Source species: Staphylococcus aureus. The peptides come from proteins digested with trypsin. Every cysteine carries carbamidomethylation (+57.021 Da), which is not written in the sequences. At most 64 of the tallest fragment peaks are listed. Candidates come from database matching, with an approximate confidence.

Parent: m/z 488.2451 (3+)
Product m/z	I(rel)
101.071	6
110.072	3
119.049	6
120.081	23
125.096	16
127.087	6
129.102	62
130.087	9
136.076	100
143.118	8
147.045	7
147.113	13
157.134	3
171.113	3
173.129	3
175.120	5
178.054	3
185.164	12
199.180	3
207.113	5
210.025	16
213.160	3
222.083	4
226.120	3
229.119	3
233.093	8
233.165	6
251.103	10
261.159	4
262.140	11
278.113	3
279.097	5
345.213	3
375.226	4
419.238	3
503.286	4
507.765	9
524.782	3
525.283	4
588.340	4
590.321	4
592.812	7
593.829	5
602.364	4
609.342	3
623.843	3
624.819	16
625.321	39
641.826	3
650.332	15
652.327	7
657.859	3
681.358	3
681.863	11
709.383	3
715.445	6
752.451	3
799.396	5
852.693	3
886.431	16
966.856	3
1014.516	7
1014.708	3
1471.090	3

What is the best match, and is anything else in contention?
YDGIKSFYNLDK
Est. probability: 99%

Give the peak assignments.
120.081 imm(F)
129.102 y1-H2O
130.087 y1-NH3
136.076 imm(Y)
143.118 internal GI-CO
147.113 y1
171.113 internal GI
229.119 internal LD
251.103 a2
262.140 y2
278.113 internal YN
279.097 b2
375.226 y3
507.765 y8²⁺
592.812 y10²⁺
641.826 y11-NH3²⁺
650.332 y11²⁺
652.327 y5
799.396 y6
886.431 y7
1014.516 y8

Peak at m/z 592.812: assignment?
It is y10²⁺ at m/z 592.812: the last 10 residues (GIKSFYNLDK), charge 2+.